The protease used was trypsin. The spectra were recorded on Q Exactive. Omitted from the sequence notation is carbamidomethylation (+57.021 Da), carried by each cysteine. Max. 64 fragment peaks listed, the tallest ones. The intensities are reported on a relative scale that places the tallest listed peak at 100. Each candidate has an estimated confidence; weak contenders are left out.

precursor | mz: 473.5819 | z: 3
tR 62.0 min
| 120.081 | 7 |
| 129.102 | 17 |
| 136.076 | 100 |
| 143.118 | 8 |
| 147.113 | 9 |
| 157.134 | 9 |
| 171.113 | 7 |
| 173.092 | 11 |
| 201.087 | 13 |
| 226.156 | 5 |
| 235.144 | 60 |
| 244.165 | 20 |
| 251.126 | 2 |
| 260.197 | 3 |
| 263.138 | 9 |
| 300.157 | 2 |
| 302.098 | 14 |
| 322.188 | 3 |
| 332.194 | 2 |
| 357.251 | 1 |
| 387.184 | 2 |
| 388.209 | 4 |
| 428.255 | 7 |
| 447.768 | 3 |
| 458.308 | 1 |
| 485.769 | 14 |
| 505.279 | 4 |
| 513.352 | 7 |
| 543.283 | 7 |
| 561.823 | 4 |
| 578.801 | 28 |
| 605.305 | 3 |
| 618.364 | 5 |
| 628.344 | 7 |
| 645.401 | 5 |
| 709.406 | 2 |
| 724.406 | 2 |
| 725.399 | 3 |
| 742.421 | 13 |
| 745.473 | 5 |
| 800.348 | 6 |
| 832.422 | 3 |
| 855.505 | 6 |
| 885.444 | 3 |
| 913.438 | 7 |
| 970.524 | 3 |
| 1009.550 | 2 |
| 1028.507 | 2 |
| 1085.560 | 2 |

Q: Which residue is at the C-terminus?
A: Lysine [K].

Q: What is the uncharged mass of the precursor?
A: A neutral mass of 1417.724 Da follows from (m/z − 1.00728) × 3.

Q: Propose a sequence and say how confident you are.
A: YVADDLNDRLPK
Conf.: high

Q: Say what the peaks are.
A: 136.076 imm. Y, 235.144 a2, 578.801 y10++, 244.165 y2, 129.102 y1-H2O, 302.098 ADD internal, 485.769 y8++, 742.421 y6, 147.113 y1, 263.138 b2, 143.118 VA-CO internal, 428.255 y7++, 513.352 y4, 543.283 y9++, 171.113 VA internal, 855.505 y7, 226.156 y2-H2O, 970.524 y8, 725.399 y6-NH3, 1085.560 y9, 724.406 y6-H2O, 357.251 y3

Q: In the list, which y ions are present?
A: y1, y2, y3, y4, y6, y7, y8, y9 and y10.

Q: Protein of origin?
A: UDP-glucuronosyltransferase (ugt-62, Q21603), residues 338 to 349.

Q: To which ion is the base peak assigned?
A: The ion imm. Y accounts for m/z 136.076: the immonium ion of tyrosine.

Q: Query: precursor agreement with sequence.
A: The calculated m/z equals 473.5807; accordingly, the error equals +2.6 ppm.